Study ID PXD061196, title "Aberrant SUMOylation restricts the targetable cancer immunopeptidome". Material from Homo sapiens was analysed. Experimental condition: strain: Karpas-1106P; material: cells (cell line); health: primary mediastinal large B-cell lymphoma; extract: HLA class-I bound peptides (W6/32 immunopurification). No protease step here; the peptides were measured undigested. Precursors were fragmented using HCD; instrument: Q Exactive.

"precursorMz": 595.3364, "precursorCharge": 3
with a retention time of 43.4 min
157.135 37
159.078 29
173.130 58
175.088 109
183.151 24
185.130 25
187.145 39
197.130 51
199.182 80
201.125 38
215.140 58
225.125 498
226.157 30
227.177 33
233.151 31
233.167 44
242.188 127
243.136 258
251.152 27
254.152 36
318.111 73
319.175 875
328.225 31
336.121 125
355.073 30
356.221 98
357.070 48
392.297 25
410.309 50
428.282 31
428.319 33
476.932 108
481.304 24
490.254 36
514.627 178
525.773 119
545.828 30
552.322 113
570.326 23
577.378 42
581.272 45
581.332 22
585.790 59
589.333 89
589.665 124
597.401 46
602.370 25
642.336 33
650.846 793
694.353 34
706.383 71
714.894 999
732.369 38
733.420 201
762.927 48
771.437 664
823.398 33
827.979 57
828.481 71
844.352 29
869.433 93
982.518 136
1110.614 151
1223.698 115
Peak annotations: 199.182 internal IL-28, 215.140 a2, 225.125 b2-18, 227.177 internal IL, 242.188 internal LK, 243.136 b2, 251.152 internal IH, 319.175 y3, 328.225 a3, 356.221 b3, 476.932 y12^3, 481.304 b8^2, 490.254 y8^2, 514.627 y13^3, 525.773 y9^2, 545.828 b9^2, 552.322 y14^3, 581.272 y5, 585.790 y10-17^2, 589.333 p-18^3, 589.665 p-17^3, 597.401 b5, 602.370 b10^2, 642.336 y11-17^2, 650.846 y11^2, 694.353 y6, 706.383 y12-17^2, 714.894 y12^2, 733.420 b12^2, 762.927 y13-17^2, 771.437 y13^2, 823.398 y7, 827.979 y14^2, 828.481 y14^2 13C
Peptide: [Acetyl]-SILKIHAREIFDSRG (0.99)
Mods: acetylation on the N-terminus | Elemental formula: C79H130N24O23 | Matched intensity: 79% | Source protein: Alpha-enolase (ENO1, P06733) | Organism: Homo sapiens | Observed mass: 1782.987 Da | Order not shown by the fragments: F11-D12, S13-G15